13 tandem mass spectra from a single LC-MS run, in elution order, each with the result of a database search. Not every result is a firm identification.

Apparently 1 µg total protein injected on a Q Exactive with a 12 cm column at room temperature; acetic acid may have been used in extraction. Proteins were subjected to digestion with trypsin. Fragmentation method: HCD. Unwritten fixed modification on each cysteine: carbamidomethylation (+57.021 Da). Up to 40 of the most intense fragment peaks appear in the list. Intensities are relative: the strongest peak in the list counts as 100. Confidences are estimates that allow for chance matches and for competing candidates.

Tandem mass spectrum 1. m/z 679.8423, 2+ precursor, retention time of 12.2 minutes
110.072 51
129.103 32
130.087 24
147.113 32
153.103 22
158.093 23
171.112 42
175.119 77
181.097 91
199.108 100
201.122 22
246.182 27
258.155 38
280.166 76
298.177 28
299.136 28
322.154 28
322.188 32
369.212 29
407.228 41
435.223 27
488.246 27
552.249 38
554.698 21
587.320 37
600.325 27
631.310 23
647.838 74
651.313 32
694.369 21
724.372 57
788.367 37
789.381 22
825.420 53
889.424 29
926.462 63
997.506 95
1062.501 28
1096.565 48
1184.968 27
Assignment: PTVATTHVTEM(+15.99)R, 99%
Error: +3.0 ppm
What each peak is:
* 175.119 = y1
* 322.154 = y2
* 552.249 = y4
* 651.313 = y5
* 788.367 = y6
* 889.424 = y7
* 631.310 = y11²⁺
* 199.108 = b2
* 298.177 = b3
* 369.212 = b4
* 158.093 = y1-NH3
* 258.155 = y2-CH4SO
* 488.246 = y4-CH4SO
* 724.372 = y6-CH4SO
* 825.420 = y7-CH4SO
* 997.506 = y9-CH4SO
* 181.097 = b2-H2O
* 280.166 = b3-H2O
* 171.112 = a2
* 647.838 = precursor-CH4SO²⁺
* 201.122 = int TV
* 110.072 = immonium H

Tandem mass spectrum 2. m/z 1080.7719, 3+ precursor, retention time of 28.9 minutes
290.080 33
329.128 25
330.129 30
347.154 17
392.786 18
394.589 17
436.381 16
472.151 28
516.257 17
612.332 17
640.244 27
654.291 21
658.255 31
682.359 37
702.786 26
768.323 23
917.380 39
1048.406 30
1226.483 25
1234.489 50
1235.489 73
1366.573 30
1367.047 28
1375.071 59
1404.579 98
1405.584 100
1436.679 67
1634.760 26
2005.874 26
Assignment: EAECPAIGSQTCGTNEEPNQCHNACFEK selected as M+2, 90%
What each peak is:
* 654.291 = y5
* 768.323 = y6
* 1404.579 = y11
* 702.786 = y11²⁺
* 1234.489 = y21²⁺
* 1375.071 = y24²⁺
* 330.129 = b3
* 658.255 = b6
* 1048.406 = y8-NH3
* 1366.573 = y24-NH3²⁺
* 472.151 = b4-H2O
* 640.244 = b6-H2O
* 290.080 = int EC
* 329.128 = int CPA
* 1405.584 = y11 M+1

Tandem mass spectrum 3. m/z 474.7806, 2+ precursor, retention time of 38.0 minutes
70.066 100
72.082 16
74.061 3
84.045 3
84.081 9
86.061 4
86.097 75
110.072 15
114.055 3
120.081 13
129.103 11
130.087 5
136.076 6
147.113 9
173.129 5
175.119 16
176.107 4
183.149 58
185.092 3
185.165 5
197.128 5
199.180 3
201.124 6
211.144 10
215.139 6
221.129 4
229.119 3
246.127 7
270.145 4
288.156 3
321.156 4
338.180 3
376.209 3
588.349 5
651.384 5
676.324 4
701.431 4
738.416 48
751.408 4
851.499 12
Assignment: PISSLIYR, 98%
Error: +2.8 ppm
What each peak is:
* 175.119 = y1
* 338.180 = y2
* 651.384 = y5
* 738.416 = y6
* 851.499 = y7
* 211.144 = b2
* 321.156 = y2-NH3
* 183.149 = a2
* 173.129 = int IS-CO
* 201.124 = int IS
* 270.145 = int ISS-H2O
* 288.156 = int ISS
* 70.066 = immonium P
* 86.097 = immonium L/I
* 136.076 = immonium Y

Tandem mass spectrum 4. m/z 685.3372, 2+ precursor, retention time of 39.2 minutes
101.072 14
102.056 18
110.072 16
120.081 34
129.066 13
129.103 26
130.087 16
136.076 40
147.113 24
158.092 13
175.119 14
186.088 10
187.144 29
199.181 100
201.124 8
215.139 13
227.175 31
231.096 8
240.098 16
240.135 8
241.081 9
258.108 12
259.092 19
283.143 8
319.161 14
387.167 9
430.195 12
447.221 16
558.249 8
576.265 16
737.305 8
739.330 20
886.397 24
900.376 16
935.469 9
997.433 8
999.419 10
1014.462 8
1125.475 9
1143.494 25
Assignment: LIEQFYQ(+0.98)QGDK, 98%
Error: +2.7 ppm
What each peak is:
* 147.113 = y1
* 319.161 = y3
* 447.221 = y4
* 576.265 = y5
* 739.330 = y6
* 886.397 = y7
* 1014.462 = y8
* 1143.494 = y9
* 227.175 = b2
* 129.103 = y1-H2O
* 130.087 = y1-NH3
* 430.195 = y4-NH3
* 558.249 = y5-H2O
* 997.433 = y8-NH3
* 1125.475 = y9-H2O
* 199.181 = a2
* 158.092 = int QG-CO
* 186.088 = int QG
* 240.098 = int EQ-H2O
* 258.108 = int EQ
* 101.072 = immonium Q
* 102.056 = immonium E
* 120.081 = immonium F
* 136.076 = immonium Y

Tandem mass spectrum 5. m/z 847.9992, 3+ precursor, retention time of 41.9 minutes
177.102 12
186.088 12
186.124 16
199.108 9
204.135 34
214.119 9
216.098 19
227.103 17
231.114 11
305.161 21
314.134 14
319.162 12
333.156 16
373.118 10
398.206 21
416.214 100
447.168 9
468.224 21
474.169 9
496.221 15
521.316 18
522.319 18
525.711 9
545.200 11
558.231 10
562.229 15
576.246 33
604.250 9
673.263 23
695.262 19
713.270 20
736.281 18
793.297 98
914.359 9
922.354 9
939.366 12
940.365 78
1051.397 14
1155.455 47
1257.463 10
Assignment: GAGFYGCPESCAQSQFGCCPDGK selected as M+2, 99%
What each peak is:
* 204.135 = y2
* 319.162 = y3
* 416.214 = y4
* 576.246 = y5
* 736.281 = y6
* 793.297 = y7
* 940.365 = y8
* 1155.455 = y10
* 914.359 = y16²⁺
* 186.088 = b3
* 333.156 = b4
* 496.221 = b5
* 713.270 = b7
* 939.366 = b9
* 1257.463 = b12
* 186.124 = y2-H2O
* 398.206 = y4-H2O
* 558.231 = y5-H2O
* 922.354 = y8-H2O
* 1051.397 = y9-NH3
* 525.711 = y9-H2O²⁺
* 695.262 = b7-H2O
* 305.161 = a4
* 468.224 = a5
* 199.108 = int PE-CO
* 216.098 = int QS
* 227.103 = int PE
* 314.134 = int PES
* 373.118 = int CPD
* 447.168 = int SCAQ
* 474.169 = int CPES
* 545.200 = int PESCA
* 673.263 = int PESCAQ

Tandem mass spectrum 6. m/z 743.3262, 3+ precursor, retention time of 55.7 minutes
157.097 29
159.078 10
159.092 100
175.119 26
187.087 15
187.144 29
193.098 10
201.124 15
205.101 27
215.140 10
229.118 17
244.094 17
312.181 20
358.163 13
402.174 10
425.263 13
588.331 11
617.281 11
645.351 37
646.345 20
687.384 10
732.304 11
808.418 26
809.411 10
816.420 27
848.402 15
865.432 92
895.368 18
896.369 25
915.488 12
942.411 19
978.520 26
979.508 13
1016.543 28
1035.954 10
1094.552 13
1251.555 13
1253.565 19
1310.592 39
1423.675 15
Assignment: SAWGGEGCLGCDIGYGYLHR, 99%
Error: -0.3 ppm
What each peak is:
* 175.119 = y1
* 312.181 = y2
* 425.263 = y3
* 588.331 = y4
* 645.351 = y5
* 808.418 = y6
* 865.432 = y7
* 978.520 = y8
* 1253.565 = y10
* 1310.592 = y11
* 1423.675 = y12
* 942.411 = y17²⁺
* 159.078 = b2
* 402.174 = b4
* 848.402 = y7-NH3
* 201.124 = int DI-CO
* 229.118 = int DI
* 244.094 = int GGE
* 159.092 = immonium W

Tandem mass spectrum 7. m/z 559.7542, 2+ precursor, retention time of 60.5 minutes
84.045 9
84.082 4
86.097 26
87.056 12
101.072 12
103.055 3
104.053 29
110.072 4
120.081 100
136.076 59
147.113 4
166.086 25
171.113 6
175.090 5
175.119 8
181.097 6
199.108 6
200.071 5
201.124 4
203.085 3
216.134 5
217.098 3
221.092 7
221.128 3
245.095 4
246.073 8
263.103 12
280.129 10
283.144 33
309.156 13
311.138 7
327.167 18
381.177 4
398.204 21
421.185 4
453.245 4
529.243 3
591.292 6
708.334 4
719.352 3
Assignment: YFPTQAMNF, 65%
What each peak is:
* 166.086 = y1
* 280.129 = y2
* 311.138 = b2
* 708.334 = b6
* 263.103 = y2-NH3
* 283.144 = a2
* 171.113 = int PT-CO
* 175.090 = int AM-CO
* 181.097 = int PT-H2O
* 199.108 = int PT
* 203.085 = int AM
* 309.156 = int PTQ-H2O
* 327.167 = int PTQ
* 398.204 = int PTQA
* 529.243 = int PTQAM
* 84.045 = immonium Q-NH3
* 87.056 = immonium N
* 101.072 = immonium Q
* 104.053 = immonium M
* 120.081 = immonium F
* 136.076 = immonium Y

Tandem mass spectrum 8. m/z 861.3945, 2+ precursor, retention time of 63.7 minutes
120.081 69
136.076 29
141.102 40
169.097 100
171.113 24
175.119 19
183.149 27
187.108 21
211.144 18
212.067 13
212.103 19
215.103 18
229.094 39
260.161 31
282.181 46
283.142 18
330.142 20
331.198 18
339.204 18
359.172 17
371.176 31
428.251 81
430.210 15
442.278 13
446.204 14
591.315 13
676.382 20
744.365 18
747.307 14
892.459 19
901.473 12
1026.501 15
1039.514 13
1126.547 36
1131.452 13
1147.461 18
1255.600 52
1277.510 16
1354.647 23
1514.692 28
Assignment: NNTPFNASDDAFPALGA, 90%
Error: +3.0 ppm
What each peak is:
* 260.161 = y3
* 331.198 = y4
* 428.251 = y5
* 229.094 = b2
* 330.142 = b3
* 1147.461 = b11
* 212.067 = b2-NH3
* 1277.510 = b12-NH3
* 282.181 = int PAL
* 339.204 = int PALG
* 359.172 = int PFN
* 430.210 = int PFNA
* 120.081 = immonium F

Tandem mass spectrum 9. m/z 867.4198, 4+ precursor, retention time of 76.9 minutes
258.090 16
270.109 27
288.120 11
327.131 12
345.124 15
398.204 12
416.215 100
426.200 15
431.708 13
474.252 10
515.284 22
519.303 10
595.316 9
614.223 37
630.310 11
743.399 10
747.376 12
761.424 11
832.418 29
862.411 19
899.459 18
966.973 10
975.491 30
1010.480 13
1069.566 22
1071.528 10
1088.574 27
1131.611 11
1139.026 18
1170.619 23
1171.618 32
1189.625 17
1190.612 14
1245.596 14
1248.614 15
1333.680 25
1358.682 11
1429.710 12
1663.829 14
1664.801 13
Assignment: DPNVIAHDLLTPCSPGDPHAIAMNWLDVPGDK selected as M+1, 99%
What each peak is:
* 416.215 = y4
* 515.284 = y5
* 630.310 = y6
* 743.399 = y7
* 1245.596 = y11
* 1358.682 = y12
* 1429.710 = y13
* 1663.829 = y15
* 832.418 = y15²⁺
* 966.973 = y18²⁺
* 1010.480 = y19²⁺
* 1139.026 = y21²⁺
* 327.131 = b3
* 426.200 = b4
* 747.376 = b7
* 862.411 = b8
* 431.708 = b8²⁺
* 975.491 = b9
* 1088.574 = b10
* 1189.625 = b11
* 595.316 = b11²⁺
* 398.204 = y4-H2O
* 1171.618 = b11-H2O
* 258.090 = int PC
* 270.109 = int PGD
* 345.124 = int PCS
* 614.223 = int PCSPGD

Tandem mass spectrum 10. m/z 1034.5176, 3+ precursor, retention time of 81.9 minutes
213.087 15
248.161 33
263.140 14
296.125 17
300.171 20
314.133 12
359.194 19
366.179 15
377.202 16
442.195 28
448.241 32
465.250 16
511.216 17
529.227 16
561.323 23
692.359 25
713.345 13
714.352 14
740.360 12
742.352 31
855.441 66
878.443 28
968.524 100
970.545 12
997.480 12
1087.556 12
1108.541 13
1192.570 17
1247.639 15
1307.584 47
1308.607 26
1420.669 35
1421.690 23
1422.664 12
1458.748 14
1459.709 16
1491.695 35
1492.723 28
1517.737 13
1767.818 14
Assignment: IDHVNYLLPDTQSLALDDAQWMLAETK selected as M+1, 98%
What each peak is:
* 248.161 = y2
* 377.202 = y3
* 448.241 = y4
* 561.323 = y5
* 692.359 = y6
* 878.443 = y7
* 1192.570 = y10
* 1307.584 = y11
* 1420.669 = y12
* 1491.695 = y13
* 366.179 = b3
* 465.250 = b4
* 742.352 = b6
* 855.441 = b7
* 968.524 = b8
* 359.194 = y3-H2O
* 740.360 = b13-NH3²⁺
* 714.352 = a6
* 213.087 = int PD
* 296.125 = int PDT-H2O
* 314.133 = int PDT
* 442.195 = int PDTQ
* 529.227 = int PDTQS

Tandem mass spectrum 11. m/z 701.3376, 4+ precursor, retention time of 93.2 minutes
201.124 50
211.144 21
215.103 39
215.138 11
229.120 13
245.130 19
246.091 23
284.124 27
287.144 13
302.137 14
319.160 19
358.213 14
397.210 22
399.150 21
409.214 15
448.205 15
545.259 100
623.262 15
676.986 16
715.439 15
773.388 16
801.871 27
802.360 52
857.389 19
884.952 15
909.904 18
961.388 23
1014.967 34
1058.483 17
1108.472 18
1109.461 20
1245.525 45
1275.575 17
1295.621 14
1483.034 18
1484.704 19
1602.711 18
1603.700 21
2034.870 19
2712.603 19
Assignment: DVSLMNLPLSEPFIHFDWDPEGDK selected as M+1, 90%
What each peak is:
* 319.160 = y3
* 448.205 = y4
* 545.259 = y5
* 961.388 = y8
* 1108.472 = y9
* 1245.525 = y10
* 623.262 = y10²⁺
* 1602.711 = y13
* 801.871 = y13²⁺
* 909.904 = y15²⁺
* 1014.967 = y17²⁺
* 676.986 = y17³⁺
* 215.103 = b2
* 302.137 = b3
* 773.388 = b7
* 857.389 = y14-H2O²⁺
* 284.124 = b3-H2O
* 397.210 = b4-H2O
* 201.124 = int SL
* 211.144 = int LP
* 245.130 = int LM
* 246.091 = int MN
* 358.213 = int PFI
* 399.150 = int DPEG

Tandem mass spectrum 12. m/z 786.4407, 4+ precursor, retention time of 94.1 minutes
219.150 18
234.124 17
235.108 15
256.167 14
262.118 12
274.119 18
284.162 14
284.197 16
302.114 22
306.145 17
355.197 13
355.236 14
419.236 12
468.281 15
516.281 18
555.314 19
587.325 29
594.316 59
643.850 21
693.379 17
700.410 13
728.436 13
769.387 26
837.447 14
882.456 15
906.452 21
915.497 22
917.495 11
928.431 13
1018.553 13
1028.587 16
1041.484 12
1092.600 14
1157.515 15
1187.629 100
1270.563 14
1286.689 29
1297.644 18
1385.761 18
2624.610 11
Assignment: VFPVSAISPTEPIYAAIVVPAIHYTMGGLK selected as M+1, 60%
What each peak is:
* 769.387 = y7
* 906.452 = y8
* 1187.629 = y11
* 594.316 = y11²⁺
* 1286.689 = y12
* 643.850 = y12²⁺
* 1385.761 = y13
* 693.379 = y13²⁺
* 219.150 = a2
* 256.167 = int AAI
* 284.162 = int PVS
* 284.197 = int AIV
* 306.145 = int YAA
* 355.197 = int PVSA
* 355.236 = int AAIV
* 468.281 = int PVSAI
* 516.281 = int PIYAA
* 555.314 = int PVSAIS

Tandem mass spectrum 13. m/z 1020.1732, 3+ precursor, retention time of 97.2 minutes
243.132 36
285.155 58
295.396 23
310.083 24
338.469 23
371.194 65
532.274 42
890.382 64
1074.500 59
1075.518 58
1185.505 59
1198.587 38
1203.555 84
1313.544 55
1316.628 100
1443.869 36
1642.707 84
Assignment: LEQVASDNSIGTLAENVIEALNEDEEVR selected as M+1, 85%
What each peak is:
* 532.274 = y4
* 890.382 = y7
* 1074.500 = y9
* 1203.555 = y10
* 1316.628 = y11
* 243.132 = b2
* 371.194 = b3